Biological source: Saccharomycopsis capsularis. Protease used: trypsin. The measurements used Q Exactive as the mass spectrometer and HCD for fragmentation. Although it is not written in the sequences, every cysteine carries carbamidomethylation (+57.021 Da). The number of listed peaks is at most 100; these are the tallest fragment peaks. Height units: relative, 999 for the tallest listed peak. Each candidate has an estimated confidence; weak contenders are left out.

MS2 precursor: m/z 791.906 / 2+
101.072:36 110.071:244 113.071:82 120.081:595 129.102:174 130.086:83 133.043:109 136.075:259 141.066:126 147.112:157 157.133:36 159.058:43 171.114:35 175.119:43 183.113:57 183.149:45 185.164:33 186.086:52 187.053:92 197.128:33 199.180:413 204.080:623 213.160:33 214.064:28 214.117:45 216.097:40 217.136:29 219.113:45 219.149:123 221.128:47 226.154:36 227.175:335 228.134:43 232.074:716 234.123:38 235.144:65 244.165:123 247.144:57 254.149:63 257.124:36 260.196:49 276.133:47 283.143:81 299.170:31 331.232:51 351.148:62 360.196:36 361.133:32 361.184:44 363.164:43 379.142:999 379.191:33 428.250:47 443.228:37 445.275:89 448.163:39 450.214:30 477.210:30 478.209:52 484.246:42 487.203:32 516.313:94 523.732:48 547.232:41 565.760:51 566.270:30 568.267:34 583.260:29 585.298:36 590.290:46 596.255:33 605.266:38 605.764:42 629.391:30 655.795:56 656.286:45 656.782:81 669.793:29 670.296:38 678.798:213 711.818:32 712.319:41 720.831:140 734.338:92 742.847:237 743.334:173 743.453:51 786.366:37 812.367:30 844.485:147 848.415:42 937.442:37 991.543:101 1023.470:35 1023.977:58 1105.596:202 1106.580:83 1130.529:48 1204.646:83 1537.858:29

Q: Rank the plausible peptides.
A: CAFVNFTNIANAIK
Estimated confidence: 99%

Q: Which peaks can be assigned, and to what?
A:
- 147.112: y1
- 260.196: y2
- 331.232: y3
- 445.275: y4
- 516.313: y5
- 629.391: y6
- 844.485: y8
- 991.543: y9
- 1105.596: y10
- 232.074: b2
- 379.142: b3
- 478.209: b4
- 129.102: y1-H2O
- 130.086: y1-NH3
- 428.250: y4-NH3
- 214.064: b2-H2O
- 361.133: b3-H2O
- 133.043: a1
- 204.080: a2
- 351.148: a3
- 450.214: a4
- 186.086: int. AN
- 214.117: int. VN
- 216.097: int. TN
- 219.113: int. AF
- 219.149: int. FV-CO
- 228.134: int. NI
- 247.144: int. FV
- 257.124: int. ANA
- 299.170: int. NIA
- 361.184: int. FVN
- 363.164: int. NFT
- 477.210: int. NFTN
- 120.081: imm. F

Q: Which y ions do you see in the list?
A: y1, y2, y3, y4, y5, y6, y8, y9 and y10.

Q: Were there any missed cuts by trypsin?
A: No site was missed.